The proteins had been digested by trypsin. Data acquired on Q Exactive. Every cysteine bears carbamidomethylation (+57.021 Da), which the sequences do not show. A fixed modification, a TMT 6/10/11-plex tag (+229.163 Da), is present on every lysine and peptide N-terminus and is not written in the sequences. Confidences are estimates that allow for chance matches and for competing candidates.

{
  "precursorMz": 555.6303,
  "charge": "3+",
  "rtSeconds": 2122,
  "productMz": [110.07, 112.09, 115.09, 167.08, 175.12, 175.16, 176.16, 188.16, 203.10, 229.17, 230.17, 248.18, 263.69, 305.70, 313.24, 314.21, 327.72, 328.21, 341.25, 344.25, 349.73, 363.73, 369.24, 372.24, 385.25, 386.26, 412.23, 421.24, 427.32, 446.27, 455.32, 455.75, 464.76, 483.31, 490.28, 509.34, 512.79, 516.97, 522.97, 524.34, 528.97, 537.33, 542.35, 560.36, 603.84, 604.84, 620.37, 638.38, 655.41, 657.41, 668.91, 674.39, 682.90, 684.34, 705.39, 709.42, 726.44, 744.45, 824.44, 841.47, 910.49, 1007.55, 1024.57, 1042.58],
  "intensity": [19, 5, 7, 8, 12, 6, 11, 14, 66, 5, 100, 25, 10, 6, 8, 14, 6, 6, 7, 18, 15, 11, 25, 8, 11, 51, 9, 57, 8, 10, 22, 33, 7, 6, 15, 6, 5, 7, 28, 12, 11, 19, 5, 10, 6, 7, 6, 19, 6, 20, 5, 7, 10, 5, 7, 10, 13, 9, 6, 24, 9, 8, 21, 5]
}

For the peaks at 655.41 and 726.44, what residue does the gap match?
With a residue mass of 71.04, alanine (A) matches the gap of 71.03.

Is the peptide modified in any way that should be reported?
Yes, this peptide carries phosphorylation on S7.

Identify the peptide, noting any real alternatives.
RPATADS(+79.97)PKPS
Est. probability: 99%

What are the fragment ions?
112.09 immonium R-NH3; 203.10 y2; 230.17 tag ion; 328.21 b4²⁺; 363.73 b5²⁺; 412.23 b6-H2O²⁺; 421.24 b6²⁺; 455.75 b7-H3PO4²⁺; 522.97 prec-H3PO4³⁺; 537.33 b3-NH3; 542.35 y3-H2O; 560.36 y3; 638.38 b4-NH3; 655.41 b4; 657.41 y4; 682.90 b9-H3PO4²⁺; 709.42 b5-NH3; 726.44 b5; 824.44 b6-NH3; 841.47 b6; 910.49 b7-H3PO4; 1007.55 b8-H3PO4

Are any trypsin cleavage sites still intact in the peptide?
Missed sites: 0.

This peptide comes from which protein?
Protein ENL (MLLT1, Q03111), residues 286 to 296.

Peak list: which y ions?
y2, y3 and y4.

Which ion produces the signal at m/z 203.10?
At m/z 203.10 the ion is y2, which denotes the last 2 residues (PS), charge 1+.